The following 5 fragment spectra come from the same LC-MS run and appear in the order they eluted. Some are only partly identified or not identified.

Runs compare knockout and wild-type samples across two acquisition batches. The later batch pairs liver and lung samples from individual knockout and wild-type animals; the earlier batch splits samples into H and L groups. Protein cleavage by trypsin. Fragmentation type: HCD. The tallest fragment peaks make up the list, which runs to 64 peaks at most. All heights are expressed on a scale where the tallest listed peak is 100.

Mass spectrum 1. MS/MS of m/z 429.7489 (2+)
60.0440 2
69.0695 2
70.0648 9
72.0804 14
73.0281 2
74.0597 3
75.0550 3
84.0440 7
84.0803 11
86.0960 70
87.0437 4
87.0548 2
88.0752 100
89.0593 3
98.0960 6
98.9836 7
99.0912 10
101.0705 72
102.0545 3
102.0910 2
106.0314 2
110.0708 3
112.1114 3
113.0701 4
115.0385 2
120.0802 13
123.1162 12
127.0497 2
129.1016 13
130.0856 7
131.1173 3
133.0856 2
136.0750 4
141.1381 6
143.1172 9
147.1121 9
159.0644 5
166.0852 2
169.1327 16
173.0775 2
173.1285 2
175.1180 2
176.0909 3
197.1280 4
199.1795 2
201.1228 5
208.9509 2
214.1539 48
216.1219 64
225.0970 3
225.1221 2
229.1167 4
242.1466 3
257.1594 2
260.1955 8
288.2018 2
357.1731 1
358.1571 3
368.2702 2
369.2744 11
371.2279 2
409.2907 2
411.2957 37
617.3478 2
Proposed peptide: [Carbamidomethyl]-ALDLELK
Assignment confidence: long shot
Lower-ranked matches: LQDLELK (long shot)
The fragments do not clearly separate these candidates.
Fragment ions for the first candidate:
ion	m/z
y1	147.1121
y2	260.1955
y5	617.3478
b2	242.1466
b3	357.1731
y1-18	129.1016
y1-17	130.0856
y3-18	371.2279
a1	101.0705
a2	214.1539
int(DLE)	358.1571
immonium E-18	84.0440
immonium K-17	84.0803
immonium L/I	86.0960
immonium E	102.0545

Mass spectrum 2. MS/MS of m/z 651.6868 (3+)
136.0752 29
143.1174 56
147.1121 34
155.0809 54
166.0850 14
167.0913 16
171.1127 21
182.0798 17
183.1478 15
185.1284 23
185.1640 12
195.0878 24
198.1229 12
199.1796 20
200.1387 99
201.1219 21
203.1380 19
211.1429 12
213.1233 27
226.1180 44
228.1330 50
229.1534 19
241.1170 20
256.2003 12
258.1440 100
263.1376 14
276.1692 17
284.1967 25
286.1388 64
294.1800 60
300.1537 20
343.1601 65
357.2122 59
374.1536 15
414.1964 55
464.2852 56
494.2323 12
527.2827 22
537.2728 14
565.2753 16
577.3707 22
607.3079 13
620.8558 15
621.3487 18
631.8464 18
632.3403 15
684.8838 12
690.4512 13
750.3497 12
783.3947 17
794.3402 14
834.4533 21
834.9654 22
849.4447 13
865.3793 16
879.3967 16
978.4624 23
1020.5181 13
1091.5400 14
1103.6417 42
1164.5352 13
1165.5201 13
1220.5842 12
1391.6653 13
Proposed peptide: [Carbamidomethyl]-VEADLAGHGQEVLIGLFK
Assignment confidence: toss-up
Lower-ranked matches: VE[Carbamidomethyl]ADLAGHGQEVLIGLFK (long shot)
Too few site-determining ions to place the modification firmly.
Fragment ions for the first candidate:
ion	m/z
y1	147.1121
y2	294.1800
y4	464.2852
y5	577.3707
y6	690.4512
y10	1103.6417
y11^2+	620.8558
y13^2+	684.8838
y16^2+	834.4533
b2	286.1388
y2-18	276.1692
a2	258.1440
int(LIG)	284.1967
int(ADL)	300.1537
int(GQEV)	414.1964

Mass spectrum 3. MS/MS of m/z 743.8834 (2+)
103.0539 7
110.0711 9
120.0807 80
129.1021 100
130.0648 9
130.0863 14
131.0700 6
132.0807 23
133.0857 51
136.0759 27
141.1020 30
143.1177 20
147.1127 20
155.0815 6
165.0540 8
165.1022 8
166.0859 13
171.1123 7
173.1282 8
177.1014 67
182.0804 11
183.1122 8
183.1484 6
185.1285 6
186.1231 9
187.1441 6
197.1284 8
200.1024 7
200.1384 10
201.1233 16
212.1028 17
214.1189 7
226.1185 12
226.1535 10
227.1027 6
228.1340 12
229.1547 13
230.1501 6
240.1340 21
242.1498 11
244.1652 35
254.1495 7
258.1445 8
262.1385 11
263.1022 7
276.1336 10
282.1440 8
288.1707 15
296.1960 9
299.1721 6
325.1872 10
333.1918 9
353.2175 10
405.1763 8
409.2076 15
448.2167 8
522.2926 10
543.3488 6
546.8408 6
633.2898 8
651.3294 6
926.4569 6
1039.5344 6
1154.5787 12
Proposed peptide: [Carbamidomethyl]-FKDIFQEIFDK
Assignment confidence: likely
Fragment ions:
ion	m/z
y1	147.1127
y2	262.1385
y3	409.2076
y4	522.2926
y5	651.3294
y7	926.4569
y8	1039.5344
y9	1154.5787
b2	333.1918
b3	448.2167
y1-18	129.1021
y1-17	130.0863
a1	177.1014
int(FQE)	405.1763
immonium F	120.0807

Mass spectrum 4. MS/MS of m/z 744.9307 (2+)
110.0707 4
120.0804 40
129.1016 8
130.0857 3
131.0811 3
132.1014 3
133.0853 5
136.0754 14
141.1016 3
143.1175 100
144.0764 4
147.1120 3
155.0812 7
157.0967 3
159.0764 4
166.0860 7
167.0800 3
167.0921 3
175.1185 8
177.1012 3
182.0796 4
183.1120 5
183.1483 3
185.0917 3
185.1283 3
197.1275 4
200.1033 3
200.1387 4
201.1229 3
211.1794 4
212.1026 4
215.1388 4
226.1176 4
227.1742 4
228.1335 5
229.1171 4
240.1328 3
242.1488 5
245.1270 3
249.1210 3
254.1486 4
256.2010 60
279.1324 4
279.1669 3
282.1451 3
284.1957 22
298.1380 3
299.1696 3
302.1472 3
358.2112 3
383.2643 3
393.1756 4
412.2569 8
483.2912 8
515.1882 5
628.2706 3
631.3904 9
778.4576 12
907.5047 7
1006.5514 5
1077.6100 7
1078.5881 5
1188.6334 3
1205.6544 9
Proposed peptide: [Carbamidomethyl]-ILQAVEFPFLVR
Assignment confidence: likely
Fragment ions:
ion	m/z
y1	175.1185
y5	631.3904
y6	778.4576
y7	907.5047
y9	1077.6100
y10	1205.6544
b2	284.1957
b3	412.2569
b4	483.2912
y10-17	1188.6334
a1	143.1175
a2	256.2010
int(QA)	200.1033
int(VE-28)	201.1229
int(VE)	229.1171
int(LQ)	242.1488
int(FP)	245.1270
int(QAV)	299.1696
int(PFL)	358.2112
immonium F	120.0804

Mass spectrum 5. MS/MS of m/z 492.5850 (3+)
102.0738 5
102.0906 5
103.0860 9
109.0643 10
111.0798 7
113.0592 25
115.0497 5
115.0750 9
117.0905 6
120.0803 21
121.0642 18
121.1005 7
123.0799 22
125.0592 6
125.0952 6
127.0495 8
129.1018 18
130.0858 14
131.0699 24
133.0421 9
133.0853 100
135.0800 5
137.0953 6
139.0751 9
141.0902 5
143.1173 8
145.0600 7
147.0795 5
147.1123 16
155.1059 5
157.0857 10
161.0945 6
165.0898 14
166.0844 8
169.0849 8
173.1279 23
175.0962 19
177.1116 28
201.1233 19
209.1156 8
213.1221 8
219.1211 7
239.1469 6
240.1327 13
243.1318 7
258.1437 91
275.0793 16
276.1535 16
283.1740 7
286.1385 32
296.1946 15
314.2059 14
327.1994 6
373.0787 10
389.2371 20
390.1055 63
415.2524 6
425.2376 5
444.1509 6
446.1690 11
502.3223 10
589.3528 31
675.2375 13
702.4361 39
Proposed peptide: [Carbamidomethyl]-DIC[Carbamidomethyl]NDVLSLLEK
Assignment confidence: likely
Fragment ions:
ion	m/z
y1	147.1123
y2	276.1535
y3	389.2371
y4	502.3223
y5	589.3528
y6	702.4361
b2	286.1385
b3	446.1690
b5	675.2375
y1-18	129.1018
y1-17	130.0858
a1	145.0600
a2	258.1437
int(LSL-18)	296.1946
int(LSL)	314.2059
int(C[Carbamidomethyl]ND)	390.1055
immonium C(cam)	133.0421